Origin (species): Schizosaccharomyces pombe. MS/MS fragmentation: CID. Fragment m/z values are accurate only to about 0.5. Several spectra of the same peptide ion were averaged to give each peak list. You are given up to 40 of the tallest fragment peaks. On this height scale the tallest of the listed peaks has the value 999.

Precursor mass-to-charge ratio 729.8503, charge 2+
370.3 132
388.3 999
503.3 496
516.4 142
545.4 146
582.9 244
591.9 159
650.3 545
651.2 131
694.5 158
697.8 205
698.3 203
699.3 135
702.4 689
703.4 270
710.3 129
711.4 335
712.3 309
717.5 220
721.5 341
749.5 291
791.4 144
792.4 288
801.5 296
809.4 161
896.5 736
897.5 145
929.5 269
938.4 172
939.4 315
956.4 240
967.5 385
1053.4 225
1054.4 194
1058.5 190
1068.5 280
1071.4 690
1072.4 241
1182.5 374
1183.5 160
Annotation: 388.3 (y4) | 503.3 (y5 +D) | 650.3 (y6 +F) | 749.5 (y7 +V) | 896.5 (y8 +M(ox)) | 967.5 (y9 +A) | 1068.5 (y10 +T) | 1182.5 (y11 +N) | 591.9 (y11(2+)) | 710.3 (b6) | 809.4 (b7 +V) | 956.4 (b8 +F) | 1071.4 (b9 +D) | 370.3 (y4-18) | 545.4 (b5-18) | 791.4 (b7-18) | 792.4 (b7-17) | 938.4 (b8-18) | 939.4 (b8-17) | 1053.4 (b9-18) | 651.2 (y6 13C) | 897.5 (y8 13C) | 1072.4 (b9 13C) | 1183.5 (y11 13C)
First choice: LYNTAM(ox)VFDPSGK 0.99
Modified residues: oxidation on M6
Molecular formula: C65H99N15O21S
Cleavages seen: 8 of 12
Protein: Hydrolase C26A3.11 (SPAC26A3.11, Q10166)
Position in protein: 135-147
Organism: Schizosaccharomyces pombe
Residues whose order the peaks leave open: L1-Y2, P10-K13